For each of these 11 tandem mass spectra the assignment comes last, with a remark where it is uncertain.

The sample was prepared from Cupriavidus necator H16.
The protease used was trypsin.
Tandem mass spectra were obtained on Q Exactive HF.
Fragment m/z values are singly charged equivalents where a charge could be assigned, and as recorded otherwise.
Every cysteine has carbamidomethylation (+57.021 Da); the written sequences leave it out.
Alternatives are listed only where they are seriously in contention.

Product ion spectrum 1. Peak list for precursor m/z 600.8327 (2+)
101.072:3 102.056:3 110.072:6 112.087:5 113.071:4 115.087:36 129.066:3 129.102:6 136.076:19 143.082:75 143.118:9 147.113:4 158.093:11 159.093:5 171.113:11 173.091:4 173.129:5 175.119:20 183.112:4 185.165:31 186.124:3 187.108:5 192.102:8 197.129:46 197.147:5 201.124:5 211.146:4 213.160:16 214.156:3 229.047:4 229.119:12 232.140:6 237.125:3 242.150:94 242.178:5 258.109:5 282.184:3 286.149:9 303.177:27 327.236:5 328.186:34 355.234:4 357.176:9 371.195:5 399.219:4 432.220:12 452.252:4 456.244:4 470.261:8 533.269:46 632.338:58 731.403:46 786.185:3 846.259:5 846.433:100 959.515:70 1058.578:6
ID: QILDSIENLR - tentative
Peak assignments:
  175.119 y1 +R
  731.403 y6
  846.433 y7 +D
  959.515 y8 +L
  242.150 b2 +QI
  355.234 b3 +L
  470.261 b4 +D
  158.093 y1-NH3
  452.252 b4-H2O
  101.072 a1
  214.156 a2
  327.236 a3
  357.176 IEN internal
  102.056 immonium E
  112.087 immonium R-NH3

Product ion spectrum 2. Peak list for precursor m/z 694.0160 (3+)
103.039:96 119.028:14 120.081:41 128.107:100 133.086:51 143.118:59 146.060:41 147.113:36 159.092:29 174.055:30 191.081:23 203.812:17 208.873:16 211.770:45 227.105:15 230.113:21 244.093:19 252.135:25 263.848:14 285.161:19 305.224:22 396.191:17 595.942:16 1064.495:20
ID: unidentified

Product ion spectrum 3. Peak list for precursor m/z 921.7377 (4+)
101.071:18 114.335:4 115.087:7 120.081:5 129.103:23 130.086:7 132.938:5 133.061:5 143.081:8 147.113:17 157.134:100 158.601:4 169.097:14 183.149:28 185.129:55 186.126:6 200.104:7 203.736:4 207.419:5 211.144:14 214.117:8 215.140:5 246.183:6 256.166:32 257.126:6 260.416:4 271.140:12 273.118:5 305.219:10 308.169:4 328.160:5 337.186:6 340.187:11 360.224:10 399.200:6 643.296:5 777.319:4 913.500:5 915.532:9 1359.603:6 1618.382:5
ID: AIAAQQAGEFKDEITPIEIVERFPDLASGQVNVK - tentative
Peak assignments:
  147.113 y1 +K
  246.183 y2 +V
  360.224 y3 +N
  915.532 y9
  185.129 b2 +AI
  256.166 b3 +A
  129.103 y1-H2O
  130.086 y1-NH3
  157.134 a2
  115.087 AA-CO internal
  143.081 AA internal
  183.149 PI-CO internal
  200.104 AQ internal
  211.144 PI internal
  214.117 VN internal
  215.140 IT internal
  257.126 QQ internal
  271.140 AAQ internal
  273.118 SGQ internal
  328.160 AQQ internal
  340.187 PIE internal
  399.200 AAQQ internal
  101.071 immonium Q
  120.081 immonium F

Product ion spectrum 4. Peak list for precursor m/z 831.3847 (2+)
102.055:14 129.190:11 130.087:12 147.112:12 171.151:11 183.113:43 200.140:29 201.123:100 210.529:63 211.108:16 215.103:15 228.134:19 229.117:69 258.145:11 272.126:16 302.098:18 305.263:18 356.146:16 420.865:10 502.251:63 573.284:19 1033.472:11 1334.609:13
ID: unknown

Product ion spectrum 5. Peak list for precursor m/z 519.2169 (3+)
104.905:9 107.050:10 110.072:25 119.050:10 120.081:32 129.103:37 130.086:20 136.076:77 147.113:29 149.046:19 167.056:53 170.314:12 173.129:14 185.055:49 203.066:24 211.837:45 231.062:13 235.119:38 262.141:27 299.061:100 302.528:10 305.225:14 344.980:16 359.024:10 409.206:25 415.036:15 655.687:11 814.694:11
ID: SDTM[+15.9949]PAGDAQGGM[+15.9949]ASK - tentative
Peak assignments:
  147.113 y1 +K
  203.066 b2 +SD
  129.103 y1-H2O
  130.086 y1-NH3
  185.055 b2-H2O

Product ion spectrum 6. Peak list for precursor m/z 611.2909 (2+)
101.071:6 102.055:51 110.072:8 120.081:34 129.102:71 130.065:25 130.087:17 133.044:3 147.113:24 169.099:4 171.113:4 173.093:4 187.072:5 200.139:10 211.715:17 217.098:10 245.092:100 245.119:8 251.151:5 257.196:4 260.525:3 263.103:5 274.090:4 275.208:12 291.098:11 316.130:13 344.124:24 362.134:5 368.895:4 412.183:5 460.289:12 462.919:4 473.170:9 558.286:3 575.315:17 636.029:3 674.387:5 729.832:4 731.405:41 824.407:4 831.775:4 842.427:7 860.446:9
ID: unidentified

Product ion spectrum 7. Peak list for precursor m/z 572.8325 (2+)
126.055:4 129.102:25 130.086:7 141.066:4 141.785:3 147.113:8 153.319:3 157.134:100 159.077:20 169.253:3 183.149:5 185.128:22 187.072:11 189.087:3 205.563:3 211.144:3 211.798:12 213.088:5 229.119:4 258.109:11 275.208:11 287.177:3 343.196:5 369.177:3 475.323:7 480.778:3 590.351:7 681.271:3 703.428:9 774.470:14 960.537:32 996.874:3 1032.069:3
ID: unknown

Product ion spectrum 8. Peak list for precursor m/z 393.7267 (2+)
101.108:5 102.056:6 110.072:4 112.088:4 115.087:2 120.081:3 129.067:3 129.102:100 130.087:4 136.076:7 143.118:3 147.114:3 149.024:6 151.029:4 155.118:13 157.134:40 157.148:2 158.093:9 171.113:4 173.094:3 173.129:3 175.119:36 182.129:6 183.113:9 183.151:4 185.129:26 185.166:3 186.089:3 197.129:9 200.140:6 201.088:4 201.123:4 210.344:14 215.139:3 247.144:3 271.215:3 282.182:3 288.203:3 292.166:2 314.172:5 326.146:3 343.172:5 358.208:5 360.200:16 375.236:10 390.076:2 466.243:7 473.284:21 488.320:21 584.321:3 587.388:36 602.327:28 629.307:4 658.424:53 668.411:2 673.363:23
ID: LAEIGQR - fairly confident
Peak assignments:
  175.119 y1 +R
  360.200 y3 +GQ
  473.284 y4 +I
  602.327 y5 +E
  673.363 y6 +A
  185.129 b2 +LA
  314.172 b3 +E
  158.093 y1-NH3
  343.172 y3-NH3
  584.321 y5-H2O
  157.134 a2
  102.056 immonium E
  112.088 immonium R-NH3

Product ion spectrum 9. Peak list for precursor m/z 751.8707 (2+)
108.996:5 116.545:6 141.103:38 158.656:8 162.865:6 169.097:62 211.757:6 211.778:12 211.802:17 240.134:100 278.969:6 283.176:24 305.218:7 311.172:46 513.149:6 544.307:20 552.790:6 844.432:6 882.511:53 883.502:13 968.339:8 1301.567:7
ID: not identified

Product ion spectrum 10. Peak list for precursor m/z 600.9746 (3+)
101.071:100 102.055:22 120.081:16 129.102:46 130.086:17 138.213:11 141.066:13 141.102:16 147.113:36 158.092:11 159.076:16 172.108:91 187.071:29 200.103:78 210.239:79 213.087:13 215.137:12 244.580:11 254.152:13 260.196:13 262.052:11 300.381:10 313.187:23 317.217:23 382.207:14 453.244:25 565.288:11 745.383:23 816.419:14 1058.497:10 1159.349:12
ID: unassigned

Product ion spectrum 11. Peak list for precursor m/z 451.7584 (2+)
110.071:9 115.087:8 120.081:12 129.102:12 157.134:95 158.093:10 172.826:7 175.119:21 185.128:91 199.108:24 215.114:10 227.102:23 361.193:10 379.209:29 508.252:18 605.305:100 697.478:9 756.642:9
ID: ALIPEFGR - fairly confident
Peak assignments:
  175.119 y1 +R
  379.209 y3 +FG
  508.252 y4 +E
  605.305 y5 +P
  185.128 b2 +AL
  158.093 y1-NH3
  215.114 y2-NH3
  157.134 a2
  199.108 PE-CO internal
  227.102 PE internal
  120.081 immonium F